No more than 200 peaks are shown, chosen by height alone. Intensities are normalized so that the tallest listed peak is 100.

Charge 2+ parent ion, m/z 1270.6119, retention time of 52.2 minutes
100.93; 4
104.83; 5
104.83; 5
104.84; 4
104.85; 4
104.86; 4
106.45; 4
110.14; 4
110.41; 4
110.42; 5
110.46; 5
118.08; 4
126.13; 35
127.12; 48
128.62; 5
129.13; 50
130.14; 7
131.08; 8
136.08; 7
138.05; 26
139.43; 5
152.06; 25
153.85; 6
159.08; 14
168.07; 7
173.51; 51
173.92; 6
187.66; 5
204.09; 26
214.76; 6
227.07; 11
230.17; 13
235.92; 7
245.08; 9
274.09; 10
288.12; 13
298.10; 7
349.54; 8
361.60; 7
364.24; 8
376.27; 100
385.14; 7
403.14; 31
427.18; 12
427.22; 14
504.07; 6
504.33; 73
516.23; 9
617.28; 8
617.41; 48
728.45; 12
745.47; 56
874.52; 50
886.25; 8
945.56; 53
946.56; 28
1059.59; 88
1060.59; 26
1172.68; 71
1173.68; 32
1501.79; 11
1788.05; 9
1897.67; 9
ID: SAEDLTDGSYDDVLNAEQLQK[+229.1629]
Confidence in the match: 0.99
Chemical formula: C104[13C]4H171N26[15N]O43
Monoisotopic mass: 2539.2129 Da
Observed mass: 2539.209 Da
Stretches of unproven order: S1-A2, D7-Y10, D11-V13
Annotation:
- 376.27: y1
- 1059.59: y7
- 504.33: y2
- 1172.68: y8
- 745.47: y4
- 945.56: y6
- 129.13: tag reporter
- 874.52: y5
- 617.41: y3
- 127.12: tag reporter
- 126.13: tag reporter
- 1173.68: y8 M+1
- 403.14: b4
- 946.56: y6 M+1
- 1060.59: y7 M+1
- 159.08: b2
- 288.12: b3
- 230.17: tag ion
- 728.45: y4-17
- 227.07: int ED-18
- 1501.79: y11
- 516.23: b5
- 245.08: int ED
- 617.28: b6
- 136.08: immonium Y
- 385.14: b4-18
- 130.14: tag reporter

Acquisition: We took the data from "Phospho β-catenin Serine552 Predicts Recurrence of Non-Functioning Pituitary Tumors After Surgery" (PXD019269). Taxonomy: Homo sapiens. Sample details: material: pituitary tumour tissue; clinical group: non-functioning pituitary tumour; extract: TiO2 phosphopeptide enrichment; tmt channels: non-invasive/non-recurrent (126), invasive (127, 129), recurrent (130); fraction: bRPLC fraction 3. The proteins had been digested by trypsin. MS instrument: LTQ Orbitrap | fragmentation: HCD.